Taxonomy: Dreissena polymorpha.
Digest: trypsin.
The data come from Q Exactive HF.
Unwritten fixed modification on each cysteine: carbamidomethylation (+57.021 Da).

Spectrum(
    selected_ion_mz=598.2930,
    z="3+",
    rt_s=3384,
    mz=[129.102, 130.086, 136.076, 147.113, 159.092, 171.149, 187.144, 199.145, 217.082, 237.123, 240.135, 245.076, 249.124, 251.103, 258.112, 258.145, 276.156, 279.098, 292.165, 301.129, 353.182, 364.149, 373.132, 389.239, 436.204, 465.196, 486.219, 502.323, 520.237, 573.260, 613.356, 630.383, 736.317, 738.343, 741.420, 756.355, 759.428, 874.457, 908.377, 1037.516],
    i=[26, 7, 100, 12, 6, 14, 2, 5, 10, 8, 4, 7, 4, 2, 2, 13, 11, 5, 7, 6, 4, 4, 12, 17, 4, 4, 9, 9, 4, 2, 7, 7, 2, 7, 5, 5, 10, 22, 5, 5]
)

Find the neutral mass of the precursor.
First m/z − 1.00728, then × 3: 1791.857 Da.

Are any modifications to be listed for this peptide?
Modifications to report: none.

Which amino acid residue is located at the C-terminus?
Lysine, symbol K.

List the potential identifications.
YKSEFTYDEQLLEK
Posterior probability: 99%

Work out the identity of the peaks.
[(129.102, "y1-18"), (130.086, "y1-17"), (136.076, "imm. Y"), (147.113, "y1"), (217.082, "internal SE"), (245.076, "internal DE"), (249.124, "internal FT"), (251.103, "internal YD-28"), (258.145, "y2-18"), (276.156, "y2"), (279.098, "internal YD"), (292.165, "b2"), (364.149, "internal SEF"), (389.239, "y3"), (465.196, "internal SEFT"), (486.219, "internal DEQL"), (502.323, "y4"), (613.356, "y5-17"), (630.383, "y5"), (738.343, "b6-18"), (741.420, "y6-18"), (756.355, "b6"), (759.428, "y6"), (874.457, "y7"), (1037.516, "y8")]

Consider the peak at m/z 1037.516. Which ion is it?
Identity of m/z 1037.516: y8 - the last 8 residues (YDEQLLEK), charge 1+.

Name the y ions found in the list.
y1, y2, y3, y4, y5, y6, y7 and y8.

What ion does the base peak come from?
The peak at m/z 136.076 is imm. Y: the immonium ion of tyrosine.